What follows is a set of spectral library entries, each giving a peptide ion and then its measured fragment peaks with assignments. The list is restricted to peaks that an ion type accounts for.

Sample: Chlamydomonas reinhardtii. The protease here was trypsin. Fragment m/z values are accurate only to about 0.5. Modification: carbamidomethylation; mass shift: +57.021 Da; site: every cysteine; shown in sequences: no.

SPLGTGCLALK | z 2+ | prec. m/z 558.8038
[971.57,3] <b10 M+1>;[970.57,7] <b10>;[953.58,2] <b10-18 M+1>;[952.53,3] <b10-18>;[933.59,10] <y9 M+1>;[932.62,21] <y9>;[914.61,3] <y9-18>;[858.45,2] <b9 M+1>
[857.42,5] <b9>;[839.42,4] <b9-18>;[820.49,24] <y8 M+1>;[819.46,62] <y8>;[801.43,4] <y8-18>;[768.40,3] <b8-18>;[763.43,8] <y7 M+1>;[762.48,18] <y7>
[662.45,7] <y6 M+1>;[661.41,26] <y6>;[604.39,6] <y5>;[550.05,100] <precursor-18^2+>;[515.27,22] <y10^2+>;[513.32,4] <b6>;[466.96,18] <y9^2+>;[457.84,28] <y9-18^2+>
[456.25,8] <b5>;[438.24,6] <b5-18>;[428.29,2] <a5>;[355.20,6] <b4>;[331.23,4] <y3>;[298.18,13] <b3>;[280.14,6] <b3-18>;[260.16,3] <y2>
[185.11,6] <b2>
Posterior probability: 99%

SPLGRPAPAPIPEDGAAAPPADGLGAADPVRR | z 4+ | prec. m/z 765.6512
[1057.70,38] <b11>;[1002.32,45] <y21^2+>;[889.19,13] <y19^2+>;[848.60,6] <b9 M+1>;[847.61,11] <b9>;[835.23,20] <b18^2+>;[831.72,17] <y18^2+>;[738.66,13] <y23^3+>
[732.18,29] <y15^2+>;[696.64,50] <y14^2+>;[679.40,2] <b7>;[668.55,100] <y21^3+>;[529.57,14] <b11^2+>;[527.45,5] <y4>;[473.00,12] <b10^2+>
Posterior probability: 99%

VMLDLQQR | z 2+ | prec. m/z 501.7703
[903.53,2] <y7>;[828.49,3] <b7>;[773.47,37] <y6 M+1>;[772.47,90] <y6>;[700.37,5] <b6>;[660.45,18] <y5 M+1>;[659.28,100] <y5>;[572.24,8] <b5>
[545.27,4] <y4 M+1>;[544.30,19] <y4>;[493.07,49] <precursor-18^2+>;[459.19,11] <b4>;[452.43,13] <y7^2+>;[432.25,3] <y3 M+1>;[431.29,17] <y3>;[386.82,26] <y6^2+>
[344.22,9] <b3>;[303.15,8] <y2>;[231.11,26] <b2>;[203.14,24] <a2>;[175.14,4] <y1>
Posterior probability: 99%